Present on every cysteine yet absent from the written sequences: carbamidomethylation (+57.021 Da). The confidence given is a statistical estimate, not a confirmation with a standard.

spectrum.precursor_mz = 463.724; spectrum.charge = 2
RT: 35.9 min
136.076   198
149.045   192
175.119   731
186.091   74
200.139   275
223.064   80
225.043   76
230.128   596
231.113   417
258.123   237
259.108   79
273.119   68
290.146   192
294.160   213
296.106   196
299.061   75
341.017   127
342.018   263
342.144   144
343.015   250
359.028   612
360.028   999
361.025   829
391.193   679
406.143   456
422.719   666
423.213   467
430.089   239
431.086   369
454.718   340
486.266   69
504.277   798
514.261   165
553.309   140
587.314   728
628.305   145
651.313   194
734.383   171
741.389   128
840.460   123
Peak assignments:
y1: 175.119
y2: 290.146
y3: 391.193
y4: 504.277
y5: 651.313
y2-NH3: 273.119
y4-H2O: 486.266
y5-CH4SO: 587.314
y6-CH4SO: 734.383
b2-H2O: 258.123
b2-NH3: 259.108
b3-NH3: 406.143
parent-H2O(2+): 454.718
Leading candidate: QFM(ox)LTDR
Certainty: very high, 99%
Other possibilities: none in contention
Formula: C39H63N11O13S; Theoretical neutral mass: 925.4328 Da; Explained intensity: 37%; Order taken from the database: Q1-F2

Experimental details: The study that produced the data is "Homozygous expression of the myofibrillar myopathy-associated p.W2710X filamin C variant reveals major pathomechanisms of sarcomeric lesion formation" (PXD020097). Species: Mus musculus. Sample details: material: soleus muscle fiber sarcoplasm, laser-microdissected; extract: tryptic digest. Digestion enzyme: trypsin. The mass spectrometer used for acquisition was Q Exactive.